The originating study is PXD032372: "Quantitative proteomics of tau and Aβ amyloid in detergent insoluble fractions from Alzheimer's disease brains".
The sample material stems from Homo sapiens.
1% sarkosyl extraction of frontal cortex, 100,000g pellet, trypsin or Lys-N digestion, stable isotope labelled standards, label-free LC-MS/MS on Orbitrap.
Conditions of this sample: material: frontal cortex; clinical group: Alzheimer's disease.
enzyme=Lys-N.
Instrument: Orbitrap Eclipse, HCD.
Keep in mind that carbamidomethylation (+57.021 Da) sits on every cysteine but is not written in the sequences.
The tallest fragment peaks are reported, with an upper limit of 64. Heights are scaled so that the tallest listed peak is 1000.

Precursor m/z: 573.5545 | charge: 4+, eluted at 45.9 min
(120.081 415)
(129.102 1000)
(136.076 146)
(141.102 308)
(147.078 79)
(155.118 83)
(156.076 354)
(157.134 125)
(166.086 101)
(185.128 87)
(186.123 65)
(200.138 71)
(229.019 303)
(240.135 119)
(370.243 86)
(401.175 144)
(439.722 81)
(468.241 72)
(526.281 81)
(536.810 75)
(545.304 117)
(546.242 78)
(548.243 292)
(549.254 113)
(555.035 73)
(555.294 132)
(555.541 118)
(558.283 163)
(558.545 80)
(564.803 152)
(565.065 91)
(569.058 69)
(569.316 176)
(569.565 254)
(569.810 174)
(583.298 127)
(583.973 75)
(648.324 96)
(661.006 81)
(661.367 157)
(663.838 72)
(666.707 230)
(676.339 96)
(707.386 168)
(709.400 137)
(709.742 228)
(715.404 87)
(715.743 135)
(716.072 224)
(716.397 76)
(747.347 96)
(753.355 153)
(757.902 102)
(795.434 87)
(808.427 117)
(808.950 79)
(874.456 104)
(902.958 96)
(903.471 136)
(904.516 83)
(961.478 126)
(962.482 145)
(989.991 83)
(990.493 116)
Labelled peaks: none
Hits: none found
Measured neutral mass: 2290.189 Da